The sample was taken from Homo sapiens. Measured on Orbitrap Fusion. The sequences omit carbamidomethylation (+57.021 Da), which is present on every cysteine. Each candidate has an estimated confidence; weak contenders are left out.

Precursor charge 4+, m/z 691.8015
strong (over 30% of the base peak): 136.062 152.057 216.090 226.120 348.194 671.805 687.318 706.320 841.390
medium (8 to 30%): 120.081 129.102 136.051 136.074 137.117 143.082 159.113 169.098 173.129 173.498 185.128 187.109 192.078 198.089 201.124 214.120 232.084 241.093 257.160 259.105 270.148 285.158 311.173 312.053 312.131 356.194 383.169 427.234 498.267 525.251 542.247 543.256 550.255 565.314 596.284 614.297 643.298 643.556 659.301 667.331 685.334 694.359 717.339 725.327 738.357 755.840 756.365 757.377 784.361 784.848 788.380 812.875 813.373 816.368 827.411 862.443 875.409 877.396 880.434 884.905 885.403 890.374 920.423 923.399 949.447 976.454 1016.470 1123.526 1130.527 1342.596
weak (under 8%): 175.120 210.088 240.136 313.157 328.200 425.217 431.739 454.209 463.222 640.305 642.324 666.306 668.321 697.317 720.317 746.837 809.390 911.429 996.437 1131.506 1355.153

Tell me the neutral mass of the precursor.
The m/z less the proton mass (1.00728), all multiplied by 4, is 2763.177 Da.

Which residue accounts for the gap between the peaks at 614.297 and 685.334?
The residue mass of alanine (A) is 71.037, which matches the gap of 71.037.

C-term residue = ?
Residue: arginine (R).

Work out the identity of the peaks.
y1 +R[Label:13C(6)15N(4)] at 185.128 | y2 +Y at 348.194 | y3 +D at 463.222 | y4 +S at 550.255 | y5 +H at 687.318 | y6 +E at 816.368 | y8 +SI at 1016.470 | y9 +N at 1130.527 | y11 +PD at 1342.596 | y11++ at 671.805 | y16++ at 890.374 | b4 at 259.105 | b8 at 543.256 | b9 +A at 614.297 | b10 +A at 685.334 | b11 +A at 756.365 | b12 +A at 827.411 | y7-H2O at 911.429 | y12-H3PO4++ at 706.320 | y13-H3PO4++ at 755.840 | y14-H3PO4++ at 784.361 | y15-H3PO4++ at 812.875 | y16-H3PO4++ at 841.390 | y17-H3PO4++ at 884.905 | y18-H3PO4++ at 920.423 | b4-H2O at 241.093 | b5-H2O at 312.131 | b6-H2O at 383.169 | b7-H2O at 454.209 | b8-H2O at 525.251 | b9-H2O at 596.284 | b11-H2O at 738.357 | b12-H2O at 809.390 | b13-H2O at 880.434 | int AA at 143.082 | int SI-CO at 173.129 | int SI at 201.124 | int AAA at 214.120 | int AAAA at 285.158 | Y immonium at 136.074 | b11 isotope at 757.377 | y15-H3PO4++ isotope at 813.373 | y17-H3PO4++ isotope at 885.403

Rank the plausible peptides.
1. GGGSAAAAAAAAASGGGVS[Phospho]PDNSIEHSDYR[Label:13C(6)15N(4)] (secure, 99%)

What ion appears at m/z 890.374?
m/z 890.374 is labelled y16++, which refers to the last 16 residues (GGGVSPDNSIEHSDYR), charge 2+.

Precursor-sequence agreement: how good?
The calculated m/z is 691.8013, so the error is +0.3 ppm.